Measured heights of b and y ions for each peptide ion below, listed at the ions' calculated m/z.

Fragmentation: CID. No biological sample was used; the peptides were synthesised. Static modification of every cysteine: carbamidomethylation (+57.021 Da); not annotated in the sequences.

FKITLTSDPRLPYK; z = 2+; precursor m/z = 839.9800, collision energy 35
276.171: 1 b2
389.255: 3 b3
407.229: 2 y3
490.302: 3 b4
520.313: 1 y4
603.386: 6 b5
645.856: 8 y11²⁺
702.398: 6 y12²⁺
704.434: 4 b6
766.446: 1 y13²⁺
766.927: 5 b13²⁺
773.467: 100 y6
791.466: 4 b7
888.494: 9 y7
906.493: 58 b8
975.526: 4 y8
1076.573: 10 y9
1159.647: 2 b10
1189.658: 4 y10
1272.731: 5 b11
1290.705: 8 y11
1403.789: 5 y12

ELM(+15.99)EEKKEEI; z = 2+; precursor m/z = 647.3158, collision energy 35
243.134: 18 b2
261.145: 3 y2
388.213: 3 y6²⁺
390.187: 6 y3
517.247: 15 b8²⁺
518.282: 21 y4
519.212: 9 b4
526.252: 55 y8²⁺
581.768: 100 b9²⁺
582.794: 58 y9²⁺
775.420: 18 y6
776.349: 9 b6
904.462: 30 y7
1033.487: 12 b8
1051.498: 9 y8

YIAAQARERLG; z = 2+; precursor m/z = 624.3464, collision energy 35
277.155: 27 b2
345.224: 31 y3
348.192: 19 b3
351.206: 2 y6²⁺
415.236: 4 y7²⁺
419.229: 4 b4
450.754: 8 y8²⁺
452.238: 2 b8²⁺
474.267: 16 y4
486.273: 16 y9²⁺
530.288: 100 b9²⁺
542.815: 12 y10²⁺
547.287: 4 b5
586.830: 15 b10²⁺
618.325: 3 b6
630.368: 1 y5
701.405: 6 y6
774.426: 13 b7
829.464: 3 y7
900.501: 3 y8
903.468: 29 b8
971.538: 8 y9

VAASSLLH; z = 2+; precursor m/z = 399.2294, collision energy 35
156.077: 10 y1
171.113: 24 b2
269.161: 5 y2
314.177: 11 y6²⁺
329.182: 6 b4
382.245: 12 y3
416.214: 4 b5
469.277: 23 y4
529.298: 5 b6
627.346: 100 y6
642.382: 2 b7

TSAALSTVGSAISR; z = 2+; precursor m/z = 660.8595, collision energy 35
260.124: 3 b3
262.151: 10 y2
331.161: 6 b4
375.235: 12 y3
444.245: 17 b5
446.272: 15 y4
495.783: 5 y10²⁺
531.277: 6 b6
533.304: 33 y5
566.820: 5 y12²⁺
590.326: 100 y6
632.325: 7 b7
689.394: 30 y7
731.393: 19 b8
788.415: 8 b9
790.442: 26 y8
875.447: 4 b10
877.474: 61 y9
946.484: 5 b11
990.558: 16 y10
1059.568: 9 b12
1061.595: 5 y11
1132.632: 2 y12
1146.600: 2 b13

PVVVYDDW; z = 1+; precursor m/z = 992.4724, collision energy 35
296.197: 9 b3
320.124: 2 y2
395.265: 23 b4
435.151: 2 y3
558.329: 29 b5
598.214: 13 y4
673.356: 42 b6
697.283: 27 y5
788.383: 100 b7
796.351: 17 y6

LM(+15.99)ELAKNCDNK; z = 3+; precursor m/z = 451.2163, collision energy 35
261.127: 30 b2
325.632: 2 y5²⁺
390.169: 6 b3
425.198: 6 y7²⁺
481.740: 9 y8²⁺
503.253: 3 b4
536.213: 2 y4
546.261: 100 y9²⁺
574.291: 3 b5
603.268: 2 b10²⁺
619.779: 20 y10²⁺
650.256: 4 y5
702.385: 3 b6

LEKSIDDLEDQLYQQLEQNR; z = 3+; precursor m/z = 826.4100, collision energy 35
243.134: 2 b2
289.162: 16 y2
371.229: 3 b3
394.206: 2 y6²⁺
401.203: 2 b7²⁺
417.220: 43 y3
458.261: 8 b4
522.266: 5 b9²⁺
539.767: 17 y8²⁺
546.263: 100 y4
571.345: 5 b5
579.780: 6 b10²⁺
596.309: 8 y9²⁺
643.809: 15 b11²⁺
659.347: 61 y5
660.339: 33 y10²⁺
686.372: 23 b6
700.351: 30 b12²⁺
717.852: 13 y11²⁺
781.883: 20 b13²⁺
782.374: 28 y12²⁺
787.406: 52 y6
801.399: 14 b7
838.916: 4 y13²⁺
845.912: 24 b14²⁺
896.429: 9 y14²⁺
909.941: 52 b15²⁺
914.483: 15 b8
915.464: 69 y7
953.943: 5 y15²⁺
966.483: 63 b16²⁺
1010.485: 2 y16²⁺
1031.005: 49 b17²⁺
1043.526: 21 b9
1054.000: 4 y17²⁺
1078.528: 57 y8
1095.034: 38 b18²⁺
1118.048: 3 y18²⁺
1152.056: 14 b19²⁺
1158.552: 16 b10
1191.612: 8 y9
1286.611: 14 b11
1319.670: 1 y10
1399.695: 17 b12
1434.697: 2 y11
1562.758: 10 b13
1563.740: 8 y12
1690.817: 4 b14

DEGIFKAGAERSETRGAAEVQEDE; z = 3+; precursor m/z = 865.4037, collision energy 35
245.077: 2 b2
302.098: 13 b3
392.130: 2 y3
415.182: 5 b4
520.189: 3 y4
562.251: 3 b5
587.796: 2 b11²⁺
619.257: 3 y5
631.312: 3 b12²⁺
690.346: 5 b6
695.833: 15 b13²⁺
710.813: 2 y13²⁺
746.357: 3 b14²⁺
748.300: 3 y6
761.383: 8 b7
788.864: 12 y14²⁺
818.404: 7 b8
819.337: 5 y7
824.408: 7 b15²⁺
853.385: 7 y15²⁺
888.903: 5 y16²⁺
889.441: 3 b9
917.414: 38 y17²⁺
923.956: 3 b18²⁺
947.395: 2 y9
952.933: 62 y18²⁺
988.477: 25 b19²⁺
1016.980: 65 y19²⁺
1018.484: 28 b10
1038.011: 23 b20²⁺
1090.514: 100 y20²⁺
1102.041: 45 b21²⁺
1103.496: 18 y10
1147.056: 7 y21²⁺
1166.562: 30 b22²⁺
1175.567: 20 y22²⁺
1204.544: 12 y11
1224.075: 13 b23²⁺

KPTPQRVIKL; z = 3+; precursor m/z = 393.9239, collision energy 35
132.102: 5 y1
226.155: 3 b2
260.197: 4 y2
373.281: 8 y3
378.758: 8 y6²⁺
427.285: 17 y7²⁺
460.787: 11 b8²⁺
472.349: 1 y4
477.808: 9 y8²⁺
524.835: 60 b9²⁺
526.335: 100 y9²⁺
552.314: 1 b5
853.562: 8 y7
920.568: 1 b8